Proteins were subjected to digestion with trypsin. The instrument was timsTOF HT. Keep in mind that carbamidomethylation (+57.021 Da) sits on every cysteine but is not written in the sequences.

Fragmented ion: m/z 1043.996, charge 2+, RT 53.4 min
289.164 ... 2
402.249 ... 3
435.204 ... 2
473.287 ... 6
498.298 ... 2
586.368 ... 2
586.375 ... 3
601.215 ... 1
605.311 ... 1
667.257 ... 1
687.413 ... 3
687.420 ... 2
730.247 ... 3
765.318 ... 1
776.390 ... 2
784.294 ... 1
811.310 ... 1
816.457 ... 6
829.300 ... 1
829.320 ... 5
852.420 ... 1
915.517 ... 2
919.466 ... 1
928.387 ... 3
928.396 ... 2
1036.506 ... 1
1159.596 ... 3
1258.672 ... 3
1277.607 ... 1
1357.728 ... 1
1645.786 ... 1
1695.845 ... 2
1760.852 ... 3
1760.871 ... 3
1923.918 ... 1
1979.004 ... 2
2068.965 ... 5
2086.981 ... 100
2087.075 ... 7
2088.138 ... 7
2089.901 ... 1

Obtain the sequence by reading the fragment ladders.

Precursor at m/z 1043.996 and 2+, hence neutral mass 2085.977 Da.

With water plus a proton (19.018) as the starting point, the y ladder from the C-terminus reads:
y2 289.164: +270.146 = a mass that would fit N + R
y3 402.249: +113.085 = L/I
y4 473.287: +71.038 = A
y5 586.368: +113.081 = L/I
y6 687.413: +101.045 = T
y7 816.457: +129.044 = E
y8 915.517: +99.060 = V
y10 1159.596: +244.079 = a mass that would fit D + E, or M(+15.99) + P
y11 1258.672: +99.076 = V
y12 1357.728: +99.056 = V
y ion 1760.852: +403.124 = a gap that this step does not resolve
y ion 1923.918: +163.066 = Y
How far from the last y ion to MH+? 163.07 = Y

Here is the b series, read from the N-terminus and starting from a proton (1.007):
b ion 601.215: +600.208 = a gap that this step does not resolve
b ion 730.247: +129.032 = E
b ion 829.320: +99.073 = V
b ion 928.387: +99.067 = V

Across the two ladders, b 601.215 to the complement of y 1760.852: 274.08 = a mass that would fit C(+57.02) + N

Together the steps give YY(274.08 Da)EVV(244.079 Da)VETLAL(270.146 Da), with each open stretch written as its mass. L stands for leucine or isoleucine, which have the same mass.

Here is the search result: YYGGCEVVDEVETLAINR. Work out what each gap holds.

274.08 = GGC[Carbamidomethyl] (calculated 274.074)
244.079 = DE (calculated 244.070)
270.146 = NR (calculated 270.144)
Whole peptide: calculated 2085.968 Da, measured 2085.977.

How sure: almost certain, 99%
Peak labels: {"y2+": 289.164, "y3+": 402.249, "y4+": 473.287, "y5+": 586.368, "b5+": 601.215, "y6+": 687.413, "b6+": 730.247, "b7-H2O+": 811.310, "y7+": 816.457, "b7+": 829.320, "y15++": 852.420, "y8+": 915.517, "b8+": 928.387, "y10+": 1159.596, "y11+": 1258.672, "y12+": 1357.728, "y16+": 1760.852, "y17+": 1923.918, "p+": 2086.981}